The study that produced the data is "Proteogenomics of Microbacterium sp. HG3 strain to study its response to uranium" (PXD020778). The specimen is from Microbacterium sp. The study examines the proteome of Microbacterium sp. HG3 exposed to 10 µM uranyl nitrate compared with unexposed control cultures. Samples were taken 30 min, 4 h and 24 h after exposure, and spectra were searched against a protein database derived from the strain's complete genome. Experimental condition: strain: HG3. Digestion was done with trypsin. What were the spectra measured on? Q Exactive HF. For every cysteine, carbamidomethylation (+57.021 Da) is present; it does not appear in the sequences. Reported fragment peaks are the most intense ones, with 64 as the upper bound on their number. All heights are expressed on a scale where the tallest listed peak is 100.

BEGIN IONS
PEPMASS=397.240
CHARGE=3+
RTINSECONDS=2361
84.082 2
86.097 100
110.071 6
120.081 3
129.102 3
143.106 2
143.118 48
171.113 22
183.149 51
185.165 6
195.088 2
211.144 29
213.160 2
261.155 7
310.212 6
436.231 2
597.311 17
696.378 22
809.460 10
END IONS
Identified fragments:
y3: 261.155
y6: 597.311
y7: 696.378
y8: 809.460
b2: 171.113
y1-H2O: 129.102
a2: 143.118
internal LP-CO: 183.149
internal LV-CO: 185.165
internal HG: 195.088
internal LP: 211.144
internal LV: 213.160
internal PLV: 310.212
internal VAQH: 436.231
immonium K-NH3: 84.082
immonium L/I: 86.097
immonium H: 110.071
Candidate: GLLPLVAQHGGK (0.90)
Elemental formula: C54H92N16O14 | Intensity explained: 98% | Bond coverage: 5 of 11 | Neutral mass: 1188.698 Da